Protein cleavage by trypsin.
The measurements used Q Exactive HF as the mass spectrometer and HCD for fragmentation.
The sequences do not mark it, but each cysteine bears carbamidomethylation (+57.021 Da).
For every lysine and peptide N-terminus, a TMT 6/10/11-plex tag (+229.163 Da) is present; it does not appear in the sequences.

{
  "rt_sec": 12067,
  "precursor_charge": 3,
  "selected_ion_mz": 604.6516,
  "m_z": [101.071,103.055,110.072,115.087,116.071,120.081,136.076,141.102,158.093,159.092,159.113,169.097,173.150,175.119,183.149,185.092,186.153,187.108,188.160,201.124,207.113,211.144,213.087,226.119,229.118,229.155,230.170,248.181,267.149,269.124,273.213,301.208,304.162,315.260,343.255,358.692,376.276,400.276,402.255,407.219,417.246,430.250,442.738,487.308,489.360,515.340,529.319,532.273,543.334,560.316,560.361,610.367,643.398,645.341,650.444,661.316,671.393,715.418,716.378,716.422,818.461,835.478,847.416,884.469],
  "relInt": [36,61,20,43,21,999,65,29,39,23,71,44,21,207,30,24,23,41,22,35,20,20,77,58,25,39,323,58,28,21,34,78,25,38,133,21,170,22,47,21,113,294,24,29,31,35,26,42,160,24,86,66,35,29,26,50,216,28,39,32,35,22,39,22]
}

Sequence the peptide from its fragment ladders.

Precursor at m/z 604.6516 and 3+, hence neutral mass 1810.933 Da.

y fragments, read from the C-terminus, starting with one water and one proton (19.018):
y1 175.119: +156.101 = R
y2 304.162: +129.043 = E
y3 417.246: +113.084 = L/I
y4 532.273: +115.027 = D
y5 661.316: +129.043 = E
y7 847.416: +186.100 = a gap that could be S + V
Subtracting the last y ion from MH+: 964.52 = a stretch of undetermined residues

The b series goes from the N-terminus, and its starting value is a proton (1.007):
b1 301.208: +300.201 = A with the terminal +229.16
b2 430.250: +129.042 = E
b3 543.334: +113.084 = L/I
b4 671.393: +128.059 = Q
b5 818.461: +147.068 = F

Given the precursor mass, the b ion at 818.461 and the y ion at 847.416 break bonds that are 147.07 apart: F

The steps fix AELQFF{186.100}EDLER, where a mass stands for residues that they leave open. L is written for L/I.

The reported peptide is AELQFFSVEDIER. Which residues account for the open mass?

SV accounts for the 186.100 gap (calc. 186.100).
Calculated mass 1810.930 Da; observed 1810.933 Da.

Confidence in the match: 0.99
Labelled peaks: 175.119 = y1 +R; 304.162 = y2 +E; 417.246 = y3 +I; 532.273 = y4 +D; 661.316 = y5 +E; 847.416 = y7 +SV; 301.208 = b1 +A; 430.250 = b2 +E; 543.334 = b3 +L; 671.393 = b4 +Q; 818.461 = b5 +F; 158.093 = y1-NH3; 273.213 = a1; 402.255 = a2; 515.340 = a3; 643.398 = a4; 159.113 = int(SV-CO); 169.097 = int(SV-H2O); 187.108 = int(SV); 201.124 = int(VE-CO); 229.118 = int(VE); 101.071 = imm. Q; 120.081 = imm. F; 230.170 = cleaved tag